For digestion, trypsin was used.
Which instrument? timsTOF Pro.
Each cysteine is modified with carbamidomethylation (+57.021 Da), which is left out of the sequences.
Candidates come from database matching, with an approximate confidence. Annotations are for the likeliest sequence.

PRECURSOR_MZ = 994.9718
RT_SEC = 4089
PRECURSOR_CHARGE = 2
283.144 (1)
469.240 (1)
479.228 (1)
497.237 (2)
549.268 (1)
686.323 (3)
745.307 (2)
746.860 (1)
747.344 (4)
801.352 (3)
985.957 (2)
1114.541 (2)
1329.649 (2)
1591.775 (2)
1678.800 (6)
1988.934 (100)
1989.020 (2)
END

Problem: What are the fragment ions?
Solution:
549.268	y4
686.323	y5
801.352	y6
1114.541	y9
1329.649	y11
746.860	y12^2
1591.775	y13
1678.800	y14
497.237	b4
747.344	b6
479.228	b4-H2O
283.144	a2
985.957	prec-H2O^2
1988.934	prec

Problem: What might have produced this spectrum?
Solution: YFSVYSQLTVDHSEWK
Est. probability: 99%

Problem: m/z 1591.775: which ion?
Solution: m/z 1591.775 represents y13, namely the last 13 residues (VYSQLTVDHSEWK), charge 1+.

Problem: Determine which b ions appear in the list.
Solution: b4 and b6.

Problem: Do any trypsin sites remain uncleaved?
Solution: There are none.